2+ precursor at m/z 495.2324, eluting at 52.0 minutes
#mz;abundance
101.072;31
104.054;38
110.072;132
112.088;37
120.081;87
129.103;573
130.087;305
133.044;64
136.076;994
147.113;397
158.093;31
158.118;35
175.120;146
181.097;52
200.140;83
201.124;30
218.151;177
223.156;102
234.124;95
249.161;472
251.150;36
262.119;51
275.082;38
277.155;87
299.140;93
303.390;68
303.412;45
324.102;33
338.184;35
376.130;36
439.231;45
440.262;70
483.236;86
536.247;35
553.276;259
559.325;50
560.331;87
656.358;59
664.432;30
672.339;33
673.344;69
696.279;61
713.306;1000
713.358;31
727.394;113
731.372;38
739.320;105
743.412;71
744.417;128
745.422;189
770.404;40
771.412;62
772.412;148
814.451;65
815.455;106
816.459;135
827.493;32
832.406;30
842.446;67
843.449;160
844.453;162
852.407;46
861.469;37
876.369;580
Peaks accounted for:
ion	m/z
immonium R-NH3	112.088
immonium C(cam)	133.044
immonium Y	136.076
y1-NH3	158.093
y1	175.120
a2	249.161
internal C(cam)N	275.082
b2	277.155
internal YC(cam)	324.102
y2	338.184
internal C(cam)NT	376.130
y3	439.231
y4-NH3	536.247
y4	553.276
y5-NH3	696.279
y5	713.306
y6	876.369
Peptide: IYC(cam)NTYR [secure]
Modified residues: carbamidomethylation on C3 | Chemical formula: C43H64N12O13S | Calculated monoisotopic mass: 988.4437 Da | Precursor error: +6.7 ppm | Intensity explained: 46% | Cleavages seen: 6 of 6 | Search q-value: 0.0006

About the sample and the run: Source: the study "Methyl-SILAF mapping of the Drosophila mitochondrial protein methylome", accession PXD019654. Origin (species): Drosophila melanogaster. Digestion protease: trypsin. Acquired with HCD fragmentation.